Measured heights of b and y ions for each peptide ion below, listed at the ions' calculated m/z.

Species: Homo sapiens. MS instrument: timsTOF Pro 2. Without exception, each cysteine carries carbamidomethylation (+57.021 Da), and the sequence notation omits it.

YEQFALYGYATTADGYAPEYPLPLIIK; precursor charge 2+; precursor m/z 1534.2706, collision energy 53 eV
[373.281, 78][y3]  [583.418, 65][y5]  [639.277, 88][b5]  [752.361, 62][b6]  [793.555, 43][y7]  [915.425, 57][b7]  [956.618, 49][y8]  [972.446, 71][b8]
[1182.713, 53][y10]  [1206.547, 26][b10]  [1253.750, 100][y11]  [1408.642, 36][b12]  [1479.679, 67][b13]

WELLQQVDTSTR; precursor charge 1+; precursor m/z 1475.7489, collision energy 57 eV
[429.213, 56][b3]  [464.246, 68][y4]  [579.273, 100][y5]  [798.414, 63][b6]  [806.400, 79][y7]  [1047.543, 12][y9]

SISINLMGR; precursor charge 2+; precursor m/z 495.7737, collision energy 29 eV
[363.181, 100][y3]  [476.265, 99][y4]  [590.308, 54][y5]  [703.392, 55][y6]  [790.424, 71][y7]

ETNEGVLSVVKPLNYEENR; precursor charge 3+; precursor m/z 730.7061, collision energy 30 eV
[289.162, 18][y2]  [474.183, 34][b4]  [517.749, 19][y8²⁺]  [531.205, 20][b5]  [547.247, 12][y4]  [581.796, 59][y9²⁺]  [630.273, 16][b6]  [631.330, 24][y10²⁺]
[680.865, 32][y11²⁺]  [710.310, 25][y5]  [724.381, 78][y12²⁺]  [743.357, 32][b7]  [780.923, 100][y13²⁺]  [824.353, 23][y6]  [830.389, 13][b8]  [830.457, 15][y14²⁺]
[858.968, 31][y15²⁺]  [923.489, 19][y16²⁺]  [951.478, 9][b17²⁺]  [980.510, 31][y17²⁺]  [1008.500, 3][b18²⁺]  [1028.526, 13][b10]  [1031.034, 18][y18²⁺]  [1034.490, 19][y8]
[1162.585, 19][y9]  [1261.654, 21][y10]  [1447.754, 9][y12]

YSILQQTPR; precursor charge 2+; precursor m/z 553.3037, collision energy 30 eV
[272.172, 37][y2]  [364.187, 46][b3]  [373.219, 53][y3]  [477.271, 50][b4]  [501.278, 100][y4]  [629.337, 85][y5]  [733.388, 38][b6]  [742.421, 87][y6]
[834.436, 32][b7]  [855.505, 54][y7]  [942.537, 51][y8]

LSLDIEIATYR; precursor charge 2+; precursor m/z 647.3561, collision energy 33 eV
[510.267, 57][y4]  [542.318, 30][b5]  [623.351, 8][y5]  [752.394, 100][y6]  [865.478, 10][y7]  [980.505, 73][y8]

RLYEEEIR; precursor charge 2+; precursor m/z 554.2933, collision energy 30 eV
[288.203, 22][y2]  [417.246, 27][y3]  [546.288, 82][y4]  [562.298, 23][b4]  [675.331, 23][y5]  [691.341, 11][b5]  [820.384, 100][b6]  [838.394, 55][y6]
[933.468, 25][b7]  [951.478, 23][y7]

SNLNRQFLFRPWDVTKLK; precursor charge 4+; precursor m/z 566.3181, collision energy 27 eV
[487.264, 63][b8²⁺]  [489.340, 52][y4]  [585.310, 30][b5]  [588.408, 100][y5]  [638.849, 55][b10²⁺]  [645.372, 94][y10²⁺]  [701.914, 87][y11²⁺]  [703.435, 51][y6]
[713.369, 32][b6]  [775.448, 62][y12²⁺]  [837.929, 83][b13²⁺]

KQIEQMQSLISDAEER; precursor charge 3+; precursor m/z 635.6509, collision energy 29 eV
[304.162, 11][y2]  [314.177, 14][b5²⁺]  [370.245, 14][b3]  [433.204, 17][y3]  [443.726, 16][b7²⁺]  [487.242, 18][b8²⁺]  [499.287, 35][b4]  [504.241, 20][y4]
[543.784, 16][b9²⁺]  [574.283, 6][y10²⁺]  [619.268, 13][y5]  [627.346, 14][b5]  [639.803, 23][y11²⁺]  [643.842, 14][b11²⁺]  [706.300, 100][y6]  [758.387, 22][b6]
[819.384, 16][y7]  [886.445, 6][b7]  [932.468, 17][y8]  [973.477, 11][b8]  [1019.500, 13][y9]  [1086.561, 22][b9]  [1147.559, 8][y10]  [1199.645, 7][b10]

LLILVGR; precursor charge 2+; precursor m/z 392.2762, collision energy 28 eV
[232.140, 38][y2]  [331.209, 45][y3]  [340.259, 19][b3]  [444.293, 39][y4]  [557.377, 100][y5]  [670.461, 22][y6]

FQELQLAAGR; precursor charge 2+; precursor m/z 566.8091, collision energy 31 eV
[232.140, 12][y2]  [276.134, 24][b2]  [303.178, 16][y3]  [374.215, 21][y4]  [405.177, 24][b3]  [487.299, 25][y5]  [518.261, 16][b4]  [615.357, 45][y6]
[646.320, 21][b5]  [728.441, 63][y7]  [759.404, 11][b6]  [857.484, 100][y8]  [985.543, 14][y9]